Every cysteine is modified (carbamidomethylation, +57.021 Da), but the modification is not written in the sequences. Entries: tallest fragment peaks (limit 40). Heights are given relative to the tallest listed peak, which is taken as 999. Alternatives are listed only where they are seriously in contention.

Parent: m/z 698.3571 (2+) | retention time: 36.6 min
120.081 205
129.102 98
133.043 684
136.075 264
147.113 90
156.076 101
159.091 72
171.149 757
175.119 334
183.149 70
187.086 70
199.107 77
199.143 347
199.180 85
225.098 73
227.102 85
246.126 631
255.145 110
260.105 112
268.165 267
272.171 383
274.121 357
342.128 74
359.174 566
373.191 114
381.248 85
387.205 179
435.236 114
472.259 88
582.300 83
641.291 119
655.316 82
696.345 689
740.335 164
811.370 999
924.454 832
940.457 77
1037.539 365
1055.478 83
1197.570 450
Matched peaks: y1 +R (175.119) | y2 +P (272.171) | y3 +Y (435.236) | y4 +F (582.300) | y5 +N (696.345) | y6 +N[+0.9840] (811.370) | y7 +L (924.454) | y8 +L (1037.539) | y9 +C (1197.570) | b2 +VV (199.143) | b3 +C (359.174) | b4 +L (472.259) | y2-NH3 (255.145) | a2 (171.149) | internal-CL-CO (246.126) | internal-VC (260.105) | internal-CL (274.121) | internal-VCL (373.191) | internal-CLL (387.205) | imm F (120.081) | imm C(cam) (133.043) | imm Y (136.075)
Leading candidate: VVCLLN[+0.9840]NFYPR
Conf.: confident, 98%
Could also be: nothing close
Modified residues: deamidation on N6
Calculated monoisotopic mass: 1394.7017 Da
Error: -1.4 ppm
Explained intensity: 83%
Precursor neutral mass: 1394.700 Da
Stretches of unproven order: none

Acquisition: The sample was obtained from Homo sapiens. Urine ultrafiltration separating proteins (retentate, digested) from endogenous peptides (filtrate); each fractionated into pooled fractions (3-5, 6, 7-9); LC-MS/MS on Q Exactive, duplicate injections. Fragmentation used: HCD.